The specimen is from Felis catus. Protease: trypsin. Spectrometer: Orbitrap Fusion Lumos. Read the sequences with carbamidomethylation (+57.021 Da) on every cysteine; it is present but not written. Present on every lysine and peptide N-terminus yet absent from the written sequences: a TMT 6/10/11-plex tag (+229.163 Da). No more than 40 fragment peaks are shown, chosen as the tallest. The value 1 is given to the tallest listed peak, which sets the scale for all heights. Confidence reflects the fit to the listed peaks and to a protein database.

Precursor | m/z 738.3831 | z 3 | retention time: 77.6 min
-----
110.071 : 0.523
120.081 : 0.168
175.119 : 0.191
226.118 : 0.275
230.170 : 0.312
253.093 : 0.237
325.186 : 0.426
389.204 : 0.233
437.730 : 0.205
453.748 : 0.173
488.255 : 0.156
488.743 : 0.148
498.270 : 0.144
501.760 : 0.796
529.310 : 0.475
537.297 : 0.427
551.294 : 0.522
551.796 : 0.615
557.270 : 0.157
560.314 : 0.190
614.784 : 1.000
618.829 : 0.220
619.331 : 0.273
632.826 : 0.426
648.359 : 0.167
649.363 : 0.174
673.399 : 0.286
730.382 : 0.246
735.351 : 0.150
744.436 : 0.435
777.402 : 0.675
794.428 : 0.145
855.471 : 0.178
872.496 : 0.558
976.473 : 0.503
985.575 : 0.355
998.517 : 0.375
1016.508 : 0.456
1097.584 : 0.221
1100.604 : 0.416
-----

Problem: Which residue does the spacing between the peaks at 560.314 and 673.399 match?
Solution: Observed difference: 113.085. Matching residue: leucine or isoleucine (L/I). Residue mass: 113.084.

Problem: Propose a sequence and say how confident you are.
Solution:
- MHTTFEHDIQALGTQVR (99%)

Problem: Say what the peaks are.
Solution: 614.784 b8++ | 872.496 y8 | 110.071 imm(H) | 976.473 b6 | 744.436 y7 | 1100.604 y10 | 985.575 y9 | 230.170 tag ion | 673.399 y6 | 619.331 y11++ | 253.093 internal-HD | 175.119 y1 | 560.314 y5 | 855.471 y8-NH3 | 120.081 imm(F) | 557.270 b7++ | 735.351 b10++ | 488.743 b6++ | 498.270 b2
Probably mixed in: LEEETGQVVGFHQPGSIR, 3+, precursor 738.06. Ions: 529.310 y5 | 730.382 b4 | 794.428 y7 | 998.517 y9 | 1016.508 b7 | 1097.584 y10